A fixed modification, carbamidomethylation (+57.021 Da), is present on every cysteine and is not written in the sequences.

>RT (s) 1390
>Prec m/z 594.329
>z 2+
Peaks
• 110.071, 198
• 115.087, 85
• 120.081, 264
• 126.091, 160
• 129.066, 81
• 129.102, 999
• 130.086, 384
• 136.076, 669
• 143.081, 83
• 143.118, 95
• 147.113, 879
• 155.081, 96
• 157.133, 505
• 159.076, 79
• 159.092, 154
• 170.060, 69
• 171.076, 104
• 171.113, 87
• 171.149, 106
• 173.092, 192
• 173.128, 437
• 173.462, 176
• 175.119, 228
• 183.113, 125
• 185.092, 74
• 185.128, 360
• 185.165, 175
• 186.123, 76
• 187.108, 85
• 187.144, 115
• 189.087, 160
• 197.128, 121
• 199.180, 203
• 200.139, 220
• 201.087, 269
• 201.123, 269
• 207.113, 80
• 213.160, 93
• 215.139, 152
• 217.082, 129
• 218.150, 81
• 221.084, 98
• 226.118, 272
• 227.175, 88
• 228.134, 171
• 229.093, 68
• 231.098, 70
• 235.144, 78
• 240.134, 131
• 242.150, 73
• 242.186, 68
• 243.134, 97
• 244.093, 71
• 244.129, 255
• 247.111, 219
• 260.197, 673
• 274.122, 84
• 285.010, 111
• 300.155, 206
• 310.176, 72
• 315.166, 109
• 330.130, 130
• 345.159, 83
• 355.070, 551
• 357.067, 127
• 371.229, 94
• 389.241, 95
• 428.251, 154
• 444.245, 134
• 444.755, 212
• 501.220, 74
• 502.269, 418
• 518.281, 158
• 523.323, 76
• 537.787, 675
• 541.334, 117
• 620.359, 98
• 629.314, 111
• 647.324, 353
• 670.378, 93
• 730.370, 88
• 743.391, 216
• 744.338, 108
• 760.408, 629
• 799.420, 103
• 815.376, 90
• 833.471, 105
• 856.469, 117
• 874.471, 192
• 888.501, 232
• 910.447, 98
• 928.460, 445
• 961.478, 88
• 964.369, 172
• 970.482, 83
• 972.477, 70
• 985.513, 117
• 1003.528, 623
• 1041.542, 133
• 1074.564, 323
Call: unidentified

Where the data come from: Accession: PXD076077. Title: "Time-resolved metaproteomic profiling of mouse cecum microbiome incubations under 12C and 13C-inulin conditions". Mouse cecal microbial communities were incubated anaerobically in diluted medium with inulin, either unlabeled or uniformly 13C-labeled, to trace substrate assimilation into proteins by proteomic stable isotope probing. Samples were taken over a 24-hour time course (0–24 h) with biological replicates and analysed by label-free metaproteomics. The peptides result from digestion with trypsin. Spectra were recorded on Orbitrap Fusion using HCD fragmentation.